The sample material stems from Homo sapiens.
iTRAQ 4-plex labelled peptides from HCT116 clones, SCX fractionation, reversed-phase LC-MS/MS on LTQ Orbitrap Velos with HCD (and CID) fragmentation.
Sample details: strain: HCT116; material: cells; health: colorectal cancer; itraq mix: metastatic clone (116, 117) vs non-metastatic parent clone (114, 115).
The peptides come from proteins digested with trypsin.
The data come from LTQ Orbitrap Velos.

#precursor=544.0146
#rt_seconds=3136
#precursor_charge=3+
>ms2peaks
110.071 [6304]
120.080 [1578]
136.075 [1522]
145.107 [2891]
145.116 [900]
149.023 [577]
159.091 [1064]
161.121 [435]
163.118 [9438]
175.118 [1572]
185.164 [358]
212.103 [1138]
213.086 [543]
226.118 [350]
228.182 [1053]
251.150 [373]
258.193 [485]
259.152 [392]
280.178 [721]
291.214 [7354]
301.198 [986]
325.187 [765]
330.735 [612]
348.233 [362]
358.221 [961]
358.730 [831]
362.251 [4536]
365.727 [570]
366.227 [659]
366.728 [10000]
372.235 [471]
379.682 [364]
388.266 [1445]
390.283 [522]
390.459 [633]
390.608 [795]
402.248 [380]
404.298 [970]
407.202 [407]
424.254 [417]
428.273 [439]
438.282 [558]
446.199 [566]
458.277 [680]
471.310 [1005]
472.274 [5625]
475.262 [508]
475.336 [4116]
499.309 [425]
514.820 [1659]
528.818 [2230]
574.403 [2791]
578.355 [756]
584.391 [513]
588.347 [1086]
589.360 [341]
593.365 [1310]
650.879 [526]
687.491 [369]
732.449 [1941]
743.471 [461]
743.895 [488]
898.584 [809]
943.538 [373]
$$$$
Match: (itraq4)-LSK(itraq4)DPNIVIAK(itraq4) 99%
Modifications: an iTRAQ 4-plex tag on the N-terminus, an iTRAQ 4-plex tag on K3 and an iTRAQ 4-plex tag on K11
Calculated mass: 1629.0191 Da
Mass error: +1.8 ppm
Share of listed intensity explained: 47%
Bond coverage: 7 of 10
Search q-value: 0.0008
Protein's organism: Homo sapiens
Neutral mass: 1629.022 Da
Labelled peaks: y1 at 291.214, y2 at 362.251, y3 at 475.336, y4 at 574.403, y5 at 687.491, y7 at 898.584, b1 at 258.193, b4 at 732.449, b4^2 at 366.728, b6 at 943.538, b6^2 at 472.274, b7^2 at 528.818, b8^2 at 578.355, int(PN) at 212.103, int(DP) at 213.086, int(PNI) at 325.187, int(PNIV) at 424.254, int(SK(itraq4)D) at 475.262